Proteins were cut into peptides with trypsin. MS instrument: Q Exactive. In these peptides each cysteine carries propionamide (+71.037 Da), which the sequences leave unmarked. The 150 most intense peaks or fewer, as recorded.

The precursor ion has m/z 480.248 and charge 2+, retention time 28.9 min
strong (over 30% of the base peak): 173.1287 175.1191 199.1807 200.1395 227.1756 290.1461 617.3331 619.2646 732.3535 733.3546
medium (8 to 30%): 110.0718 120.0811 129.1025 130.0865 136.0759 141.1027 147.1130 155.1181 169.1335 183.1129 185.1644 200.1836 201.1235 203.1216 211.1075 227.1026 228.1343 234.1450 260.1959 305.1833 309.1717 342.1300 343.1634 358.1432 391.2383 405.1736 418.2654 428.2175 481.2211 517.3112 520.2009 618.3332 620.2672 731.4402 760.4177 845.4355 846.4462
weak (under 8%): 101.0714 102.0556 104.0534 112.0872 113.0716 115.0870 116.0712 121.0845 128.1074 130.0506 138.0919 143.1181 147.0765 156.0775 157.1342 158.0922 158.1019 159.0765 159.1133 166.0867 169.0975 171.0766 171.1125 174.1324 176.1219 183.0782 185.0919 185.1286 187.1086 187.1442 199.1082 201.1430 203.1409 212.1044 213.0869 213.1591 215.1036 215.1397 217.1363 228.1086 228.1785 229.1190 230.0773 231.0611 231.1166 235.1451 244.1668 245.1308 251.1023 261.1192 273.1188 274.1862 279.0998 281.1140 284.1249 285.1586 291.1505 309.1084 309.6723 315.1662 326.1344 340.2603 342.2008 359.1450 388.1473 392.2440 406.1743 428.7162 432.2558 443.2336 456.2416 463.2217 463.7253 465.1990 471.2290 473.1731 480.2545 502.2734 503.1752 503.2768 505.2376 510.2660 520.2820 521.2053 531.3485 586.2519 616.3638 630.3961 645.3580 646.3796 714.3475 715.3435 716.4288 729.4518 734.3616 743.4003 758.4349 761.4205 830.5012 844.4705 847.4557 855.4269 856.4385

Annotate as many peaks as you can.
147.1130 (y1 +K); 260.1959 (y2 +L); 391.2383 (y3 +M); 520.2820 (y4 +E); 617.3331 (y5 +P); 309.1717 (y5^2+); 732.3535 (y6 +D); 845.4355 (y7 +L); 228.1343 (b2 +NL); 343.1634 (b3 +D); 129.1025 (y1-H2O); 130.0865 (y1-NH3); 502.2734 (y4-H2O); 714.3475 (y6-H2O); 715.3435 (y6-NH3); 211.1075 (b2-NH3); 326.1344 (b3-NH3); 200.1395 (a2); 315.1662 (a3); 342.1300 (internal DPE); 358.1432 (internal PEM); 471.2290 (internal PEML); 473.1731 (internal DPEM); 102.0556 (immonium E); 104.0534 (immonium M); 201.1430 (a2 isotope); 309.6723 (y5^2+ isotope); 359.1450 (internal PEM isotope); 392.2440 (y3 isotope); 618.3332 (y5 isotope); 733.3546 (y6 isotope); 734.3616 (y6 2nd isotope); 846.4462 (y7 isotope); 847.4557 (y7 2nd isotope)

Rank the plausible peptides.
NLDPEMLK (prob. 99%)

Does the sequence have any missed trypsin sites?
Count: 0.

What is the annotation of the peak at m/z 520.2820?
m/z 520.2820 is y4: the last 4 residues (EMLK), charge 1+.

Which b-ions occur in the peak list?
b2 and b3.